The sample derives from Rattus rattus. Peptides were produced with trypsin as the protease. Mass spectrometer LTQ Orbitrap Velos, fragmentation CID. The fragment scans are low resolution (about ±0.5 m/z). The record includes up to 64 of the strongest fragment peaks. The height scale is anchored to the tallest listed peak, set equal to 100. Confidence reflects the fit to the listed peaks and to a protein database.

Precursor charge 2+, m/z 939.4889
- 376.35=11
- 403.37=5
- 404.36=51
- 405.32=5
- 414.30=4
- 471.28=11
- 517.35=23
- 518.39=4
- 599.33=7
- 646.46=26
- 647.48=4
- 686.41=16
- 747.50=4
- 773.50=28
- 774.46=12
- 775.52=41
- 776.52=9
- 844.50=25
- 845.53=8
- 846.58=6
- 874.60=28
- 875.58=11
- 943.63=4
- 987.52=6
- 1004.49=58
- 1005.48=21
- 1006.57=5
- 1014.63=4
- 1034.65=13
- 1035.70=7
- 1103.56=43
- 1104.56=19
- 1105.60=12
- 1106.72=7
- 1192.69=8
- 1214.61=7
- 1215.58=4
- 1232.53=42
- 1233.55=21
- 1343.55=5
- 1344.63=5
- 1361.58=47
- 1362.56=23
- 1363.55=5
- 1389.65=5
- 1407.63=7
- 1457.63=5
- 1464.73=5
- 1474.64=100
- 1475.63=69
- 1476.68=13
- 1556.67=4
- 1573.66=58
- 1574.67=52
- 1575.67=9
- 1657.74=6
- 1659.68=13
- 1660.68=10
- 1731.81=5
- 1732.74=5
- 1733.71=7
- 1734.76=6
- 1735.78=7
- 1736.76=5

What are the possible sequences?
[+304.2054]-VLEEVC[+57.0215]ASSQGPAAR
Certainty: 0.99

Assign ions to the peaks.
y_4+	414.30
y_5+	471.28
y_6+	599.33
y_7+	686.41
y_8+	773.50
y_9+	844.50
y_10+	1004.49
y_11+	1103.56
y_12+	1232.53
y_13+	1361.58
y_14+	1474.64
b_1+	404.36
b_2+	517.35
b_3+	646.46
b_4+	775.52
b_5+	874.60
b_6+	1034.65
b_8+	1192.69
b_10+	1407.63
b_11+	1464.73
y_10-NH3+	987.52
y_12-H2O+	1214.61
y_13-H2O+	1343.55
y_14-NH3+	1457.63
b_10-H2O+	1389.65
a_1+	376.35
a_4+	747.50
b_1+ iso1	405.32
b_2+ iso1	518.39
b_3+ iso1	647.48
y_8+ iso1	774.46
b_4+ iso1	776.52
y_9+ iso1	845.53
b_5+ iso1	875.58
y_10+ iso1	1005.48
b_6+ iso1	1035.70
y_11+ iso1	1104.56
y_12+ iso1	1233.55
y_13+ iso1	1362.56
y_14+ iso1	1475.63

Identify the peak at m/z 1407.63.
m/z: 1407.63 | Ion: b_10+ | Description: the first 10 residues (VLEEVCASSQ), charge 1+

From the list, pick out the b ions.
b1, b2, b3, b4, b5, b6, b8, b10 and b11.